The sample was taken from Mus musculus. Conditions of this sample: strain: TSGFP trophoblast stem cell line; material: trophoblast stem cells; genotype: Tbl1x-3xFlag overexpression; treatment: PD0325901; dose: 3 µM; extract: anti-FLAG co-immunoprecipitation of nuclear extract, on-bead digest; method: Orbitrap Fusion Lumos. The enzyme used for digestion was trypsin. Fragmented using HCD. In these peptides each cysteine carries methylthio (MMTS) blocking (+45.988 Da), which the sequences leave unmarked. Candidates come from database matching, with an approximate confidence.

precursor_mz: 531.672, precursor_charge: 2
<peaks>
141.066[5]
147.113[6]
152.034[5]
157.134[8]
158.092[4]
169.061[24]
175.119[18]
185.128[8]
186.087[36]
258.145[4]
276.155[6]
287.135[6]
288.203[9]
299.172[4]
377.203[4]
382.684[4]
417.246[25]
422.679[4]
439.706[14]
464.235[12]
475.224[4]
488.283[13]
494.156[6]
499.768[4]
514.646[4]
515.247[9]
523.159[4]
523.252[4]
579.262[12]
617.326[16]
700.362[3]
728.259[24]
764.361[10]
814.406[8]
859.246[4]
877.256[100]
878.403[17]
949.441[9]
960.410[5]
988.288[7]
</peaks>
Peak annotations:
| m/z | ion |
|---|---|
| 877.256 | y7+ |
| 186.087 | b2+ |
| 728.259 | y6+ |
| 169.061 | b2-NH3+ |
| 579.262 | y5+ |
| 464.235 | y4+ |
| 988.288 | y8-NH3+ |
| 494.156 | y8-H2O++ |
| 147.113 | y1+ |
| 276.155 | y2+ |
| 377.203 | y3+ |
| 523.159 | precursor-NH3++ |
| 859.246 | y7-H2O+ |
| 258.145 | y2-H2O+ |
| 158.092 | a2+ |
Likeliest peptide: GQCCDSTEK (very high)
Elemental formula: C37H63N11O17S4 | Calculated mass: 1061.3286 Da | Intensity explained: 54% | Bond coverage: 7 of 8 | Source protein: Transcriptional regulator ATRX (Atrx, Q61687) | Species: Mus musculus | Observed mass: 1061.329 Da | Residues whose order the peaks leave open: G1-Q2
Probably co-isolated: LANM[+15.9949]EAEIR [z=2] - y1+ 175.119, b2+ 185.128, y2+ 288.203, b3+ 299.172, y3+ 417.246, y4+ 488.283, y5+ 617.326, y6+ 764.361, y7+ 878.403, y8+ 949.441